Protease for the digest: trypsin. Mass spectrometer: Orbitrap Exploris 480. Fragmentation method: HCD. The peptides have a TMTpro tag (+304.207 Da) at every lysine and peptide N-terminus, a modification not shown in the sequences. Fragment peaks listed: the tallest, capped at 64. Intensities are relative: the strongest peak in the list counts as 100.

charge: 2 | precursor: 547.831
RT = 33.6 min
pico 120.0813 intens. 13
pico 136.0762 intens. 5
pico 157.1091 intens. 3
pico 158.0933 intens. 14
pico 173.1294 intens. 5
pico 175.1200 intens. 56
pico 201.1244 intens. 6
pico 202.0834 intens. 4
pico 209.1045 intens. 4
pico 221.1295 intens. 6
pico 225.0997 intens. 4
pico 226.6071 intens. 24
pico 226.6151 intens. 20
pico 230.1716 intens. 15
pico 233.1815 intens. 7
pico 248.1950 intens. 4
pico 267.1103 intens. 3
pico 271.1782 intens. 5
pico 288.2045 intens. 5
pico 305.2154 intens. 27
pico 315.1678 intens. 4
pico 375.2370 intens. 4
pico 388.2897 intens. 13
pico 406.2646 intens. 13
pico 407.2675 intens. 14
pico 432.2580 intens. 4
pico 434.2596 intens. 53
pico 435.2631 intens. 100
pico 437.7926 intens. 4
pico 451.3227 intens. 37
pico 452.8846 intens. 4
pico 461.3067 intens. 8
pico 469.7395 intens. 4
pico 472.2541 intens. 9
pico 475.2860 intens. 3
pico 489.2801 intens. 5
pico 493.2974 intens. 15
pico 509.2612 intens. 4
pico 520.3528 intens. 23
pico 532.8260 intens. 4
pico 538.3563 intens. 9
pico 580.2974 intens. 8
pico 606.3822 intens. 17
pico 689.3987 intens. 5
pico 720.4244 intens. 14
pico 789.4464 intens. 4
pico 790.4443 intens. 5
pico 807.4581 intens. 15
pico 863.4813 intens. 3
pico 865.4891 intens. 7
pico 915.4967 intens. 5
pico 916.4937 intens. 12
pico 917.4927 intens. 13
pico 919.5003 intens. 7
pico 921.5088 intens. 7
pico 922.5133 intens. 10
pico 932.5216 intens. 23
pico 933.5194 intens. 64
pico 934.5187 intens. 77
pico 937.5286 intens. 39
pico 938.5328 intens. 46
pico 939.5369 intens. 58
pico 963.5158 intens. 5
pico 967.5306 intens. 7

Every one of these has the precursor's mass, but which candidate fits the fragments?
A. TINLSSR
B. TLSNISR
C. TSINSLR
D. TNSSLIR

Pick C, TSINSLR. The matched b and y ions number 3 for A, 7 for B, 10 for C and 5 for D.

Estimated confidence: 0.99
Peak annotations:
- y1, 175.1200
- y2, 288.2045
- y3, 375.2370
- y4, 489.2801
- y6, 689.3987
- b1, 406.2646
- b2, 493.2974
- b3, 606.3822
- b4, 720.4244
- b5, 807.4581
- y1-H2O, 157.1091
- y1-NH3, 158.0933
- y2-NH3, 271.1782
- y4-NH3, 472.2541
- b2-H2O, 475.2860
- b5-H2O, 789.4464
- whole tag, 305.2154